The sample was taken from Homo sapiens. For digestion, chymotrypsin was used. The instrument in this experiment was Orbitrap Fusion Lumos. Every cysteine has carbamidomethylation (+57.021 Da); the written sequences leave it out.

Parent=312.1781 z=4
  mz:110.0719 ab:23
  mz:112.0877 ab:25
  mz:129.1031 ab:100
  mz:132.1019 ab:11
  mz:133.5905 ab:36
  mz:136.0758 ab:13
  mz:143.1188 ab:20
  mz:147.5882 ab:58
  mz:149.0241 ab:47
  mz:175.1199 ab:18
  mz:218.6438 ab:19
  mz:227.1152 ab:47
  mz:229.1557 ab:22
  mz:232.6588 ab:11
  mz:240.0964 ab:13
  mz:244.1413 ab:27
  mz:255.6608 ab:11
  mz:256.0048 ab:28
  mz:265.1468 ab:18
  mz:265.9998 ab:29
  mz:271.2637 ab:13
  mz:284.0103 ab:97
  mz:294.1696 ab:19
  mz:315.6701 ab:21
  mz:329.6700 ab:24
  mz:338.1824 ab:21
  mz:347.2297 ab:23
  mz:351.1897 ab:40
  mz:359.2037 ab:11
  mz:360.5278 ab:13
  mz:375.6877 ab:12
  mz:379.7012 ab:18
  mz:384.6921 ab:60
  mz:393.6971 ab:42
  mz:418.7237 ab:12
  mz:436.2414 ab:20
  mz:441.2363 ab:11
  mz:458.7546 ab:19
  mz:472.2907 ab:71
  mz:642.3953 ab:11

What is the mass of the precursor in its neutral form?
1244.683 Da. Working: subtract the proton mass 1.00728 from the m/z, then multiply by 4.

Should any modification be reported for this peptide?
No, there is none to report.

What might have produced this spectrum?
SREREQIKSL
ID confidence: very high, 99%

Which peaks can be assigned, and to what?
b6-H2O++ 384.6921 | b2-NH3 227.1152 | b6++ 393.6971 | b2 244.1413 | immonium R-NH3 112.0877 | b5++ 329.6700 | y3 347.2297 | b4++ 265.1468 | y1 132.1019 | b7-H2O++ 441.2363

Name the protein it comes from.
Keratin, type II cytoskeletal 1 (KRT1, P04264), residues 178 to 187.

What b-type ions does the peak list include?
b2, b4, b5 and b6.

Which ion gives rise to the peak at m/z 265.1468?
Ion b4++ is the peak at m/z 265.1468: the first 4 residues (SRER), charge 2+.

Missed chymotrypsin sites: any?
It has none.